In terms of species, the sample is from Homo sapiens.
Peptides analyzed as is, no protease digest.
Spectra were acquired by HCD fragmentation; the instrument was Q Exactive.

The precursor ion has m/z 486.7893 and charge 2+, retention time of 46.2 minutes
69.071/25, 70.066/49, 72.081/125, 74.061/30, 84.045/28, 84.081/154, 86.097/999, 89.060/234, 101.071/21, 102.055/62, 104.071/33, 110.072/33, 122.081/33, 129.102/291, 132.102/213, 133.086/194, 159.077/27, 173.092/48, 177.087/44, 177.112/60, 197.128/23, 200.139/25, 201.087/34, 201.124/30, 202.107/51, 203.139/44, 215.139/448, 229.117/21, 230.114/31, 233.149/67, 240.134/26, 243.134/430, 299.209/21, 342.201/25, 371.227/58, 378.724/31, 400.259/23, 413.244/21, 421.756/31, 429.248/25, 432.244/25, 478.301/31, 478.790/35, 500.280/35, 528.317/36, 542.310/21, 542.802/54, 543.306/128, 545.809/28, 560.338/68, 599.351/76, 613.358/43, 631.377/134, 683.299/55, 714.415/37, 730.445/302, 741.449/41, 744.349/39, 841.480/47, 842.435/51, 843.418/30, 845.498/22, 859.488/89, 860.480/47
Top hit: IEVAKTQAL
Reliability: 99%
Modifications: none; Chemical formula: C43H77N11O14; Error: -1.1 ppm; Share of listed intensity explained: 64%; Bond coverage: 7 of 8; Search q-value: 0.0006; Source protein: E3 ubiquitin-protein ligase TRIM65 (TRIM65, Q6PJ69); Position in protein: 202-210; Protein's organism: Homo sapiens; Measured neutral mass: 971.564 Da; Order taken from the database: T6-Q7
Explained peaks: y1 = 132.102; y2 = 203.139; y4 = 432.244; y5 = 560.338; y6 = 631.377; y7 = 730.445; y8 = 859.488; b2 = 243.134; b3 = 342.201; b4 = 413.244; b8 = 841.480; y5-NH3 = 543.306; y6-H2O = 613.358; a2 = 215.139; AK internal = 200.139; EV-CO internal = 201.124; EV internal = 229.117; TQ internal = 230.114; VAK internal = 299.209; AKTQ internal = 429.248; immonium V = 72.081; immonium T = 74.061; immonium E-H2O = 84.045; immonium K-NH3 = 84.081; immonium L/I = 86.097; immonium Q = 101.071; immonium E = 102.055